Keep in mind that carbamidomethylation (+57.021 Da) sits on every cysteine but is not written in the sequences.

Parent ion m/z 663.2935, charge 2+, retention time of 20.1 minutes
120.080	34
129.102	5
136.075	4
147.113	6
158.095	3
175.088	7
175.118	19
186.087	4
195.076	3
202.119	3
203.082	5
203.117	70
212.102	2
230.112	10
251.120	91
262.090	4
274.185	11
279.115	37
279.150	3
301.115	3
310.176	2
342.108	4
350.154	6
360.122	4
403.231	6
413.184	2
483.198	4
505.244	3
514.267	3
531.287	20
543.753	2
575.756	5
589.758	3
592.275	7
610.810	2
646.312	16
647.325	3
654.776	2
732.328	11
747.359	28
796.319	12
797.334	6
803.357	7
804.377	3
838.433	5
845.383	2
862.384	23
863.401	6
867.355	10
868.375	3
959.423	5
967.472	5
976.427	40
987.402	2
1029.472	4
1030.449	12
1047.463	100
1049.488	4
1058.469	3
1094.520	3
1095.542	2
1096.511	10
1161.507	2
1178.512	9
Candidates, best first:
* FMANDTDQEVR: 99%
Elemental formula: C54H84N16O21S; Calculated mass: 1324.5718 Da; Matched intensity: 65%; Backbone bonds with an ion: 10 of 10; Source protein: Cullin-associated NEDD8-dissociated protein 1 (cand-1, G5ED41); Protein positions: 603-613; Measured neutral mass: 1324.572 Da
Peaks accounted for: F immonium at 120.080 | y1-17 at 158.095 | int(MA-28) at 175.088 | y1 at 175.118 | int(AN) at 186.087 | int(MA) at 203.082 | a2 at 251.120 | y2 at 274.185 | b2 at 279.115 | int(AND) at 301.115 | b3 at 350.154 | y3 at 403.231 | y4 at 531.287 | y10^2+ at 589.758 | y5 at 646.312 | p-17^2+ at 654.776 | y6 at 747.359 | y7 at 862.384 | y8 at 976.427 | y9-17 at 1030.449 | y9 at 1047.463 | y10 at 1178.512

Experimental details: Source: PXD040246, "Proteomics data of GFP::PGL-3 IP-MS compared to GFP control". The sample material stems from Caenorhabditis elegans. Conditions of this sample: material: embryos; treatment: heat stress (26 °C); extract: GFP-Trap immunoprecipitation. Protein cleavage by trypsin. Instrument: Orbitrap Exploris 480 (fragmentation by HCD).